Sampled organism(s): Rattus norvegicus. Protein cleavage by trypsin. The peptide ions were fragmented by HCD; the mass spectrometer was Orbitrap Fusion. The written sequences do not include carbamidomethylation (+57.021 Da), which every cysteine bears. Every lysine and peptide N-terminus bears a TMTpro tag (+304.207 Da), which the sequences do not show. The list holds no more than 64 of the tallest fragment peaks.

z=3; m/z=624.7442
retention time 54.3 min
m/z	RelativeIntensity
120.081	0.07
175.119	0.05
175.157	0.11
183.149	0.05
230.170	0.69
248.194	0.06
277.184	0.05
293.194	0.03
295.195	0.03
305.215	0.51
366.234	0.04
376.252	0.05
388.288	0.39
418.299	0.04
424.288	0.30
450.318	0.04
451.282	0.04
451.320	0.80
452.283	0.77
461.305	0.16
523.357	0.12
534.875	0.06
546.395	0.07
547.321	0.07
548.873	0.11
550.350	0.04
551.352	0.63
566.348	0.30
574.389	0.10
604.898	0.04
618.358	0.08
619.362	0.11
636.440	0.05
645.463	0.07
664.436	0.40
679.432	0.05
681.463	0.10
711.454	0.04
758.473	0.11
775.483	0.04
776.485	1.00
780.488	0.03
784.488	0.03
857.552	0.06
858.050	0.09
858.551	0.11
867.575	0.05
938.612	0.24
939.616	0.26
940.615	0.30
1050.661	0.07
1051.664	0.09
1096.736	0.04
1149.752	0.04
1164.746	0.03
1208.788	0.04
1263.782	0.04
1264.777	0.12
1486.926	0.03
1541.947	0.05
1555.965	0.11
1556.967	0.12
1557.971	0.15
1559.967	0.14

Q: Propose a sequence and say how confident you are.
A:
#1 FVIKPIDK [firm]

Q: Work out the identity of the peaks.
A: y4 (776.485), y1 (451.320), b1 (452.283), b2 (551.352), intact tag (305.215), b3 (664.436), a1 (424.288), y2 (566.348), a2 (523.357), y4-H2O (758.473), b4(2+) (548.873), int IK (546.395), Imm-F (120.081), int VIK (645.463), y3 (679.432), a3 (636.440), y5(2+) (604.898), b7(2+) (711.454), b4 (1096.736), y5 (1208.788)

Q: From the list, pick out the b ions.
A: b1, b2, b3, b4 and b7.